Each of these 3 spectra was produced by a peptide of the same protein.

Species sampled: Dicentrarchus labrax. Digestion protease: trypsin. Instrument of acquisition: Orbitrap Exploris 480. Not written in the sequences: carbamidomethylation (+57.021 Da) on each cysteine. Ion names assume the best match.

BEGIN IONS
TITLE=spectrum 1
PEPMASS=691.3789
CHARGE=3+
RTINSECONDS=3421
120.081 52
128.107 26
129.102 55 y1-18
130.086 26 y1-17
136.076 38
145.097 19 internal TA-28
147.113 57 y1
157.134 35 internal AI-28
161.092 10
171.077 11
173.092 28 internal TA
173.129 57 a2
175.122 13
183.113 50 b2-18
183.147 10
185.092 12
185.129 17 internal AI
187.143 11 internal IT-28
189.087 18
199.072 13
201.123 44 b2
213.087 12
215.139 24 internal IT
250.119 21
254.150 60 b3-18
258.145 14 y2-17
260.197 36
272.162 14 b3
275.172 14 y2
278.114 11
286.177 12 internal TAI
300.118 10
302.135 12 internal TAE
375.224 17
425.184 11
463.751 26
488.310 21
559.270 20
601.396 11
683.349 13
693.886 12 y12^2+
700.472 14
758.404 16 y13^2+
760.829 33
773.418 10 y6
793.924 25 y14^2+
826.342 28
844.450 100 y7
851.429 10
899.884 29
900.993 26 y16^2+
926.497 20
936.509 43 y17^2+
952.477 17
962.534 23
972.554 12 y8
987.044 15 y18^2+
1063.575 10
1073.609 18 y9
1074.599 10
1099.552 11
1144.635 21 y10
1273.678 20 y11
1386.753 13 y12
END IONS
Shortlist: {"VTAITAELEATKAEQQLQK": "firm, 99%"}

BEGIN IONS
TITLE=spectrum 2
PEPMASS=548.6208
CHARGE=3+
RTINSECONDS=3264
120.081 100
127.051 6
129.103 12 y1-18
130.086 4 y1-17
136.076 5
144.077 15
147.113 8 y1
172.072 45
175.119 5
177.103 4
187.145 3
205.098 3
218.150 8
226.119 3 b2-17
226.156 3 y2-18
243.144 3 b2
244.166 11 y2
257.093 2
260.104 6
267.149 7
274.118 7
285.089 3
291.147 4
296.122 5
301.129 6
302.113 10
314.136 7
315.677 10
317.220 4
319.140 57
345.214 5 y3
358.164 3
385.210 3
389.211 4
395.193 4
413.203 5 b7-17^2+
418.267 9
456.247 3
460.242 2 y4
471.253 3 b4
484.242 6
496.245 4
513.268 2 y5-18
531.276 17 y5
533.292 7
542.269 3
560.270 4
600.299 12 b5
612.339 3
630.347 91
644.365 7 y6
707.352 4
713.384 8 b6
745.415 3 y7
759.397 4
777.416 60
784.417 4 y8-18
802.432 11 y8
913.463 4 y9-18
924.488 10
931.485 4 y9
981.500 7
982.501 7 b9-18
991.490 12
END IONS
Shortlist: {"NKLDELEGTIADTPK": "firm, 99%"}
Likely also present: NGFFPDTVAK, 2+, precursor 548.28. Ions: 172.072 is b2, 218.150 is y2, 317.220 is y3, 319.140 is b3, 418.267 is y4, 533.292 is y5, 630.347 is y6, 777.416 is y7, 924.488 is y8, 981.500 is y9

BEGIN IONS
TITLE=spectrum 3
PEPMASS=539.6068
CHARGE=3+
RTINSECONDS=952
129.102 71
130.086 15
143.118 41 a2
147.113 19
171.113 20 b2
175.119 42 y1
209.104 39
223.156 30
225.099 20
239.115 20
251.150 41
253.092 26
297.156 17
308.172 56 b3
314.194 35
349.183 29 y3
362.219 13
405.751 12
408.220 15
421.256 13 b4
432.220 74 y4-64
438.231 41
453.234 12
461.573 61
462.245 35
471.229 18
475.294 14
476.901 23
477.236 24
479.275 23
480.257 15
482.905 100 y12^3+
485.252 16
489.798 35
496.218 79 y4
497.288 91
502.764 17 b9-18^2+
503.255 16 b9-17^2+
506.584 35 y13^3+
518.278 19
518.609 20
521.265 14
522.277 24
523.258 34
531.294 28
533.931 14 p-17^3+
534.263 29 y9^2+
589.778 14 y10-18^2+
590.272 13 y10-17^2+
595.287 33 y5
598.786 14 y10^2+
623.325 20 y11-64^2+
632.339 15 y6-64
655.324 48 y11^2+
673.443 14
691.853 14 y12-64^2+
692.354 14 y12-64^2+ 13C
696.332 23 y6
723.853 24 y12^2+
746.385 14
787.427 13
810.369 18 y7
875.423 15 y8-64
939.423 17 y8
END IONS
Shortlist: {"VAHLEKENTVM[+15.9949]SSR": "firm, 99%"}

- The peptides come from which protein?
  C1q domain-containing protein (LOC127369262, A0A8C4H1B5).

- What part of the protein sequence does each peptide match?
  VAHLEKENTVMSSR (66-79), VTAITAELEATKAEQQLQK (87-105), NKLDELEGTIADTPK (162-176).

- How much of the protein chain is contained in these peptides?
  15% coverage, from 48 of 312 residues.